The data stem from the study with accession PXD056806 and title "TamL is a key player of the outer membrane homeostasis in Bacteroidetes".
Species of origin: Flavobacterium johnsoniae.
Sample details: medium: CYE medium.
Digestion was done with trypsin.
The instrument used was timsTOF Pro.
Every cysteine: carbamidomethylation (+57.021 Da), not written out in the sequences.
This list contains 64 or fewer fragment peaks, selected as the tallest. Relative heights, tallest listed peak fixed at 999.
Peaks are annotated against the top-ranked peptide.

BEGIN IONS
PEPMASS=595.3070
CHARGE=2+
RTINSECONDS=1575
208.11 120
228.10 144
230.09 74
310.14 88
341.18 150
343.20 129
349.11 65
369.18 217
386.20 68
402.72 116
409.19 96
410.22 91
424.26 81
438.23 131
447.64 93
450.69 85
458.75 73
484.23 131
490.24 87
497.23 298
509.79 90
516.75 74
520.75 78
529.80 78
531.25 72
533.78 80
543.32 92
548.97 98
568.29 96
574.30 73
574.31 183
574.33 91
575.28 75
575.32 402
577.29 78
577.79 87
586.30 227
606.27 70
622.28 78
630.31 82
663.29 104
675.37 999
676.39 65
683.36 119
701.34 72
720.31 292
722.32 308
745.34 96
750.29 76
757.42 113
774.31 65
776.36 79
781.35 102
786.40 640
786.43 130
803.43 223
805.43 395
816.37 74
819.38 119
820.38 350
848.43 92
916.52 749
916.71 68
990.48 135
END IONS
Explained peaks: 675.37 y6 | 916.52 y8 | 786.40 y7-NH3 | 497.23 b5-H2O | 586.30 precursor-H2O++ | 803.43 y7 | 369.18 b4-H2O | 574.31 y5 | 745.34 b7 | 816.37 b8 | 458.75 y8++
Top hit: DGTLQTEALNK, probability 99%
Formula: C49H84N14O20; Calculated monoisotopic mass: 1188.5986 Da; Explained intensity: 38%; Cleavages seen: 6 of 10; From protein: Uncharacterized metal-binding protein YceD, DUF177 family (SAMN05444388_111147, A0A1M5TIU1); Protein positions: 137-147; Species: Flavobacterium johnsoniae